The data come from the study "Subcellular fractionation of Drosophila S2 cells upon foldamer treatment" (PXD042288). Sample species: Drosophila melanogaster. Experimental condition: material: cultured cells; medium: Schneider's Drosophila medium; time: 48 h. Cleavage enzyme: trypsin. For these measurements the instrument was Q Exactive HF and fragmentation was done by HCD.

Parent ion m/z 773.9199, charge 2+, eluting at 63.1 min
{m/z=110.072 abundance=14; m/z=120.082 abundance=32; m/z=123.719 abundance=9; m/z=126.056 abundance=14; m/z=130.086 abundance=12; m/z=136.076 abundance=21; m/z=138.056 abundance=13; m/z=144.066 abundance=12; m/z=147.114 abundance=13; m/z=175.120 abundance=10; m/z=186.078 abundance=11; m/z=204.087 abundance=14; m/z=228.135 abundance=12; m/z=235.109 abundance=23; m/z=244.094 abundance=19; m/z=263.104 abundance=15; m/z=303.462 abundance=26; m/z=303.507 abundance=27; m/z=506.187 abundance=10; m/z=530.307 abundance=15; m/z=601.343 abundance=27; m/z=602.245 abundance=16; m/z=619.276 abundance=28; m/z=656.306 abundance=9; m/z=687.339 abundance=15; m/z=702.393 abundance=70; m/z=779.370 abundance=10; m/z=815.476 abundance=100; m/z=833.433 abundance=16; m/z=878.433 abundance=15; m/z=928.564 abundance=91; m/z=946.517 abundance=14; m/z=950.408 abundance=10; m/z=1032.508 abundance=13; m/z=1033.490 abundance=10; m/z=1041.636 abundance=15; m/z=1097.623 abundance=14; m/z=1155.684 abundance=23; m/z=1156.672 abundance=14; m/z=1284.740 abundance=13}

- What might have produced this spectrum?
  * DFENLLLTAQNLR	0.90

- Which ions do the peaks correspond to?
  F immonium (120.082), y1 (175.120), int. NL (228.135), a2 (235.109), int. EN (244.094), b2 (263.104), b4 (506.187), y4 (530.307), y5 (601.343), b5-NH3 (602.245), b5 (619.276), y6 (702.393), y7 (815.476), y8 (928.564), y9 (1041.636), y10 (1155.684), y11 (1284.740)

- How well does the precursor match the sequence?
  The theoretical m/z is 773.9148, which gives an error of +6.6 ppm.

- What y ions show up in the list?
  y1, y4, y5, y6, y7, y8, y9, y10 and y11.